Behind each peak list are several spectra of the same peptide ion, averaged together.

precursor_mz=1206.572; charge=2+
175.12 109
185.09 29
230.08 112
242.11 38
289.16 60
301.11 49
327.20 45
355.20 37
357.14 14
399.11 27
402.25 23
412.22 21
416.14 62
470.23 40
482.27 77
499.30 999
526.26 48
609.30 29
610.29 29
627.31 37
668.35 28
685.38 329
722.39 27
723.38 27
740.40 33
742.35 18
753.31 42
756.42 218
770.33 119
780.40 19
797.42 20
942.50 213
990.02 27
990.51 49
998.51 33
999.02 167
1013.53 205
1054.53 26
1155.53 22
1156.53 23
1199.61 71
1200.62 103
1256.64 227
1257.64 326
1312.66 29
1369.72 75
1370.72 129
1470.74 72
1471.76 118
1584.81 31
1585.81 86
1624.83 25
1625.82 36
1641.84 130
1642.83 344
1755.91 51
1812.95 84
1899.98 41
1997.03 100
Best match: DNADPSGLGN[Deamidated]TLGWAWAWPLNR
Reliability: 0.99
Modifications: deamidation on N10
Chemical formula: C109H154N30O33
Intensity explained: 69%
Source protein: Formate dehydrogenase-O major subunit (fdoG, P32176)
Position in protein: 755-776
Residues whose order the peaks leave open: D1-N2, P5-G7, G9-T11
Annotated peaks:
175.12 109 y1
185.09 29 internal PS
230.08 112 b2
242.11 38 internal PSG
289.16 60 y2
301.11 49 b3
327.20 45 unassigned
355.20 37 internal PSGL
357.14 14 internal DPSG
399.11 27 b4-NH3
402.25 23 y3
412.22 21 internal PSGLG
416.14 62 b4
470.23 40 unassigned
482.27 77 y4-NH3
499.30 999 y4
526.26 48 unassigned
609.30 29 unassigned
610.29 29 unassigned
627.31 37 unassigned
668.35 28 y5-NH3
685.38 329 y5
722.39 27 unassigned
723.38 27 unassigned
740.40 33 unassigned
742.35 18 a8
753.31 42 b8-NH3
756.42 218 y6
770.33 119 b8
780.40 19 unassigned
797.42 20 unassigned
942.50 213 y7
990.02 27 unassigned
990.51 49 unassigned
998.51 33 unassigned
999.02 167 y18^2
1013.53 205 y8
1054.53 26 unassigned
1155.53 22 unassigned
1156.53 23 unassigned
1199.61 71 y9
1200.62 103 y9 isotope
1256.64 227 y10
1257.64 326 y10 isotope
1312.66 29 unassigned
1369.72 75 y11
1370.72 129 unassigned
1470.74 72 unassigned
1471.76 118 unassigned
1584.81 31 unassigned
1585.81 86 unassigned
1624.83 25 unassigned
1625.82 36 unassigned
1641.84 130 unassigned
1642.83 344 unassigned
1755.91 51 y15
1812.95 84 unassigned
1899.98 41 unassigned
1997.03 100 unassigned

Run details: The specimen is from Escherichia coli. Method used for fragmentation: HCD.